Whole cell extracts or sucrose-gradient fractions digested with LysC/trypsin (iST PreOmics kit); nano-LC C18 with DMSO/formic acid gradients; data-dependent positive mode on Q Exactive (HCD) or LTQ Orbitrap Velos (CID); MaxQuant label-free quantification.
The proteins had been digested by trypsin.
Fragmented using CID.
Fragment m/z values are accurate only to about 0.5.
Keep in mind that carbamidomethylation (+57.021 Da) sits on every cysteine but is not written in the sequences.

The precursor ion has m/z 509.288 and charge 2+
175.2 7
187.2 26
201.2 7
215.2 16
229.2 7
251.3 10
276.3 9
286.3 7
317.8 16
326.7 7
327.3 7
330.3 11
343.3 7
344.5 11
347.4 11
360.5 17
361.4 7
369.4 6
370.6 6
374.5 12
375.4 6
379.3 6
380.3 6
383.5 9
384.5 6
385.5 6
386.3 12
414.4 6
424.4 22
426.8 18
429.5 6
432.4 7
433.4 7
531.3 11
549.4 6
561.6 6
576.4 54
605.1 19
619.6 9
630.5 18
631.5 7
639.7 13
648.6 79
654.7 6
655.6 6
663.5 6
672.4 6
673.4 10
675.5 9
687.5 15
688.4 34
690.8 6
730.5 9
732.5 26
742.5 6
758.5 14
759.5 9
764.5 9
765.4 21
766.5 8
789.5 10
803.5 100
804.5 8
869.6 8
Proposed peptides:
1) TIAGVTQATR	0.99
Mods: none; Matched intensity: 35%; Bonds covered: 7 of 9; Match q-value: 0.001; Taxon: Bdellovibrio bacteriovorus
Labelled peaks:
175.2 7 y(1)+
187.2 26 a(2)+
201.2 7 unassigned
215.2 16 b(2)+
229.2 7 unassigned
251.3 10 unassigned
276.3 9 y(2)+
286.3 7 b(3)+
317.8 16 unassigned
326.7 7 unassigned
327.3 7 unassigned
330.3 11 y(3)-NH3+
343.3 7 b(4)+
344.5 11 unassigned
347.4 11 y(3)+
360.5 17 unassigned
361.4 7 unassigned
369.4 6 unassigned
370.6 6 unassigned
374.5 12 unassigned
375.4 6 unassigned
379.3 6 unassigned
380.3 6 unassigned
383.5 9 unassigned
384.5 6 unassigned
385.5 6 unassigned
386.3 12 unassigned
414.4 6 a(5)+
424.4 22 unassigned
426.8 18 unassigned
429.5 6 unassigned
432.4 7 unassigned
433.4 7 unassigned
531.3 11 unassigned
549.4 6 unassigned
561.6 6 unassigned
576.4 54 y(5)+
605.1 19 unassigned
619.6 9 unassigned
630.5 18 unassigned
631.5 7 unassigned
639.7 13 unassigned
648.6 79 unassigned
654.7 6 unassigned
655.6 6 unassigned
663.5 6 unassigned
672.4 6 unassigned
673.4 10 unassigned
675.5 9 y(6)+
687.5 15 unassigned
688.4 34 unassigned
690.8 6 unassigned
730.5 9 unassigned
732.5 26 y(7)+
742.5 6 b(8)+
758.5 14 unassigned
759.5 9 unassigned
764.5 9 unassigned
765.4 21 unassigned
766.5 8 unassigned
789.5 10 unassigned
803.5 100 y(8)+
804.5 8 y(8)+ iso1
869.6 8 unassigned